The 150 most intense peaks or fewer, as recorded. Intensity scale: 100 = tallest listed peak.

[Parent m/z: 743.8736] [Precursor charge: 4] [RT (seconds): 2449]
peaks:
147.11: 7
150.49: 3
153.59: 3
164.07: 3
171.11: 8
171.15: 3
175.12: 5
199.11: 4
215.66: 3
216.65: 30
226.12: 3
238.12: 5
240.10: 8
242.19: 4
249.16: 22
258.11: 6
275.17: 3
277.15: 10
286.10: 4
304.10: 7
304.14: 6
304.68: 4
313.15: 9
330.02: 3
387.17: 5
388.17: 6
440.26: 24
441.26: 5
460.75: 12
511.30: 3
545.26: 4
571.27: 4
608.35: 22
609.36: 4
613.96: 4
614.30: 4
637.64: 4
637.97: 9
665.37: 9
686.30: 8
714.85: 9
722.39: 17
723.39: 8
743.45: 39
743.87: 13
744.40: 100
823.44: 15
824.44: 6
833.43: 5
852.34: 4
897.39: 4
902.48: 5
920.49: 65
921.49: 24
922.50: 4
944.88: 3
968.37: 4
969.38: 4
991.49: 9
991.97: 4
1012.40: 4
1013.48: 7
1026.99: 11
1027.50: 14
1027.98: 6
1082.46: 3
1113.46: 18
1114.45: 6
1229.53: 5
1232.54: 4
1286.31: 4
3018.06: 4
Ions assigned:
175.12 → y(1) +R
440.26 → y(4) +PPA
511.30 → y(5) +A
608.35 → y(6) +P
304.68 → y(6)++
665.37 → y(7) +G
722.39 → y(8) +G
823.44 → y(9) +T
920.49 → y(10) +P
460.75 → y(10)++
714.85 → b(11)++
571.27 → b(14)+++ +PGE
613.96 → b(16)+++ +GA
637.64 → b(17)+++ +A
1026.99 → b(19)++ +AA
902.48 → y(10)-H2O
991.49 → precursor+++
171.11 → internal PT-CO
199.11 → internal PT
226.12 → internal GPA
240.10 → internal EGA-H2O
258.11 → internal EGA
313.15 → internal PTGG
387.17 → internal EAW
441.26 → y(4) 13C
609.36 → y(6) 13C
637.97 → b(17)+++ 13C
723.39 → y(8) 13C
824.44 → y(9) 13C
921.49 → y(10) 13C
922.50 → y(10) 13C2
1027.50 → b(19)++ 13C
Assignment: [Acetyl]-MQRPEAWPRPHPGEGAAAAPTGGPAPPAR
Probability: 90%
Other possibilities: none close
PTMs: acetylation on the N-terminus
Molecular formula: C130H198N42O37S
Theoretical neutral mass: 2971.4624 Da
Precursor mass error: +1.0 ppm
Bonds covered: 12 of 28
Measured neutral mass: 2971.465 Da
Order not shown by the fragments: M1-H11, P12-E14, G15-A16, P26-A28

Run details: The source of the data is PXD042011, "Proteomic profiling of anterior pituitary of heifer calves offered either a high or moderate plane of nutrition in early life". The analysed material came from Bos taurus. Recorded for this sample: material: anterior pituitary; time: 21 weeks of age. The protein sample was treated with trypsin for digestion. Mass spectrometer Q Exactive HF, fragmentation HCD.